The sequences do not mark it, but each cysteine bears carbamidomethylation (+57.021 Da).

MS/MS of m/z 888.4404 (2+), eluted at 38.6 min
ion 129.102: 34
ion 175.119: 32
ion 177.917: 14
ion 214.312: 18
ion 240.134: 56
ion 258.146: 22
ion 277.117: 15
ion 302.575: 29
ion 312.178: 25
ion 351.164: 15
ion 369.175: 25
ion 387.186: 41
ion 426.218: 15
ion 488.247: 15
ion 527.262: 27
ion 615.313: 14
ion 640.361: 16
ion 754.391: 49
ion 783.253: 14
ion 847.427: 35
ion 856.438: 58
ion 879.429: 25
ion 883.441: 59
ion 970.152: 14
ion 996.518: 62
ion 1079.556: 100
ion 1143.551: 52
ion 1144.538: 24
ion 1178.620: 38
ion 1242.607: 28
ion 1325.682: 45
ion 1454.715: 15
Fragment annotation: y9-64 1079.556 | y8 996.518 | y7 883.441 | prec-64^2 856.438 | b2-18 240.134 | y9 1143.551 | y6 754.391 | b3 387.186 | y10-64 1178.620 | y1 175.119 | y10 1242.607 | y4 527.262 | b3-18 369.175 | y2 312.178 | prec-18^2 879.429 | b2 258.146 | y5 640.361 | y3 426.218 | internal EF 277.117 | b5-18 615.313
Proposed peptide: EKEFVM[Oxidation]LENLTNHR [99%]
PTMs: oxidation on M6
Precursor error: -0.5 ppm
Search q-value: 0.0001
Protein match: LTD domain-containing protein (ASPBRDRAFT_61553, A0A1L9V2F2)
Residues: 272-285
Measured neutral mass: 1774.866 Da

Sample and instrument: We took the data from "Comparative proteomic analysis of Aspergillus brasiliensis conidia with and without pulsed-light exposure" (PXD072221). The specimen is from Aspergillus brasiliensis CBS 101740. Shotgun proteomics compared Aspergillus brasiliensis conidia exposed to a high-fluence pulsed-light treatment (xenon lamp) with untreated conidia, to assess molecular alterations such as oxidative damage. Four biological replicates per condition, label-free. Digestion of the proteins employed trypsin. The mass spectrometer was Q Exactive HF.